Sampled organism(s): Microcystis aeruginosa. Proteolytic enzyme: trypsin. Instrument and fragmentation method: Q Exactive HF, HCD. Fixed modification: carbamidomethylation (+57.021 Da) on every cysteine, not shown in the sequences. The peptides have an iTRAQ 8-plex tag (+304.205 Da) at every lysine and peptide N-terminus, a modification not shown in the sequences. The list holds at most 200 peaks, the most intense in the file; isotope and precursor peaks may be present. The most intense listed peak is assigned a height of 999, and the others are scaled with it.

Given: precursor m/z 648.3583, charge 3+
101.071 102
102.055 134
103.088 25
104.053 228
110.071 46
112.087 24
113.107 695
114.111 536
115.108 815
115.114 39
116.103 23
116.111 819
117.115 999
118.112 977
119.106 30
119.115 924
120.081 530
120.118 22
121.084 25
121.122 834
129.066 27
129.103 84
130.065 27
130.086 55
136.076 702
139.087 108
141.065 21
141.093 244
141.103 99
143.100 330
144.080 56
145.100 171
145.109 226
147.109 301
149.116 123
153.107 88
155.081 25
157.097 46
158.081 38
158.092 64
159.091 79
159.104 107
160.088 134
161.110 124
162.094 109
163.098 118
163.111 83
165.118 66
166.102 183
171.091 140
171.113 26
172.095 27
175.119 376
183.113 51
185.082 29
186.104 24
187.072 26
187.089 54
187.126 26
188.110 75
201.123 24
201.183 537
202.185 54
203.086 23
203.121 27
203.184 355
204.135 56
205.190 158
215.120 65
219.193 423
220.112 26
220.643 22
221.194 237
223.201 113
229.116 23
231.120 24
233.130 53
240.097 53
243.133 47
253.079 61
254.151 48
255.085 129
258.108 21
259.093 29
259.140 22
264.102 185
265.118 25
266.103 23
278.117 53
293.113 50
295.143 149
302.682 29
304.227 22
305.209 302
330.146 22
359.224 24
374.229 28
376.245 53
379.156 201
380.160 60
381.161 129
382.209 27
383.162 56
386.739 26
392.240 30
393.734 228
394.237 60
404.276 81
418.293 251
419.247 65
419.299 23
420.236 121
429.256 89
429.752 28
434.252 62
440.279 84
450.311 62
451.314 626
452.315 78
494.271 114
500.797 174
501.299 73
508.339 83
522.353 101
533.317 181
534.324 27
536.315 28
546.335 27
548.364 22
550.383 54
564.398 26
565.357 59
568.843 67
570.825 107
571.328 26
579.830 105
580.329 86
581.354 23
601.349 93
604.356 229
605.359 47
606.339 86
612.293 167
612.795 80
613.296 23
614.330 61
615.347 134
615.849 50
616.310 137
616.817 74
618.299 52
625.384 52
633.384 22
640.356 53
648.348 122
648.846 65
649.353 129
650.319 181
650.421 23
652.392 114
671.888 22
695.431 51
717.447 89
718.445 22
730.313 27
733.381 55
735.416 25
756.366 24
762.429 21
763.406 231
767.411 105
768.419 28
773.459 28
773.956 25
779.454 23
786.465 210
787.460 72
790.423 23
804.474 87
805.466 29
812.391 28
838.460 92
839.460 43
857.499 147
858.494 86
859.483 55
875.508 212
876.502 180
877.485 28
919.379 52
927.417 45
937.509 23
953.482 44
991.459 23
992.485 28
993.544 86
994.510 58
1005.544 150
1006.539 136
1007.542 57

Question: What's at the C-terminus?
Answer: K = lysine.

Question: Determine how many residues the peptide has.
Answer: 13 residues in total.

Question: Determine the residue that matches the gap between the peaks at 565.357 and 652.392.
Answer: Measured gap 87.035 versus residue mass 87.032: a match to serine (S).

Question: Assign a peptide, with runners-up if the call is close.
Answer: LDALSAMVADSNK, 99%

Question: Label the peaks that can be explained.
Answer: M immonium at 104.053, reporter ion at 113.107, reporter ion at 114.111, reporter ion at 115.108, reporter ion at 115.114, reporter ion at 116.103, reporter ion at 116.111, reporter ion at 117.115, reporter ion at 118.112, reporter ion at 119.106, reporter ion at 119.115, reporter ion at 120.118, reporter ion at 121.122, whole tag at 305.209, b1 at 418.293, b1 iso1 at 419.299, y1 at 451.314, y1 iso1 at 452.315, b2 at 533.317, b2 iso1 at 534.324, y2 at 565.357, b3 at 604.356, b3 iso1 at 605.359, y3 at 652.392, b4 at 717.447, b4 iso1 at 718.445, y12^2 at 763.406, y4 at 767.411, y4 iso1 at 768.419, b5-18 at 786.465, b5 at 804.474, y5 at 838.460, y5 iso1 at 839.460, b6-18 at 857.499, b6 at 875.508, y6 at 937.509

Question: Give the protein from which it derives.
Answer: Phycocyanin beta subunit (cpcB1, B0JHB5), residues 24 to 36.

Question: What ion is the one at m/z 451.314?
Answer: The peak at m/z 451.314 belongs to y1, i.e. the last residue (K), charge 1+.

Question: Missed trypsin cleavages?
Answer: Missed sites: 0.

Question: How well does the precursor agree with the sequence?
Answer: The theoretical m/z is 648.3624, which gives an error of -6.4 ppm.